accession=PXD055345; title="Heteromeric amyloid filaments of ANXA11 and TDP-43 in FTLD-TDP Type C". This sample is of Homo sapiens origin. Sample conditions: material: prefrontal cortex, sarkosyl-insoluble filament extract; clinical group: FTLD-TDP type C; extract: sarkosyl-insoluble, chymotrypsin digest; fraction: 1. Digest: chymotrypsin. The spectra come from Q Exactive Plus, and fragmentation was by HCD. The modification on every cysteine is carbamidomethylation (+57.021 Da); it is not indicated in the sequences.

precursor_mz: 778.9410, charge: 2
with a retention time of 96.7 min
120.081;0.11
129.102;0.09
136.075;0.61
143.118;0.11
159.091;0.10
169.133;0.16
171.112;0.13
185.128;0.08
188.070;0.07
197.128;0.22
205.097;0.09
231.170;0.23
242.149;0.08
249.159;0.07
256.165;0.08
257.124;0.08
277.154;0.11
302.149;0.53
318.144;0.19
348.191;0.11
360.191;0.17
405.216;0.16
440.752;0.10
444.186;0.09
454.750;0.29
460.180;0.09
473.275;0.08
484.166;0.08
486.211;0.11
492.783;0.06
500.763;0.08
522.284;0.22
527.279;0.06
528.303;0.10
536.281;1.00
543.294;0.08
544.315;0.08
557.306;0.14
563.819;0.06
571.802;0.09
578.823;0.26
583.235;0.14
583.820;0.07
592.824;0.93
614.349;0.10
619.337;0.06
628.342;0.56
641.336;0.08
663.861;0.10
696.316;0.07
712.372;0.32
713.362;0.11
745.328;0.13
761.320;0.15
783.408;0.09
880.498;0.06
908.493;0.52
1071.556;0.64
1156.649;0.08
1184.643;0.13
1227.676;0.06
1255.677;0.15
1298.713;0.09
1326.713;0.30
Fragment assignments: y2 +VL 231.170, b7 641.336, b8 +A 712.372, b9^2 +P 405.216, b10 +V 908.493, b10^2 454.750, b11 +Y 1071.556, b11^2 536.281, b12 +L 1184.643, b12^2 592.824, b13 +A 1255.677, b13^2 628.342, b14 +A 1326.713, b14^2 663.861, b11-H2O^2 527.279, b12-H2O^2 583.820, b13-H2O^2 619.337, a10 880.498, a12 1156.649, a13 1227.676, a14 1298.713, internal-AV-CO 143.118, internal-PV-CO 169.133, internal-AV 171.112, internal-LA 185.128, internal-PV 197.128, internal-AAV 242.149, internal-YL-CO 249.159, internal-LAA 256.165, internal-GAGA 257.124, internal-YL 277.154, internal-YLA 348.191, internal-PVY 360.191, internal-PVYL 473.275, internal-PVYLA 544.315, imm. Y 136.075
Sequence: AERVGAGAPVYLAAVL 99%
Modifications: none
Monoisotopic mass: 1555.8722 Da
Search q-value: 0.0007
Observed mass: 1555.867 Da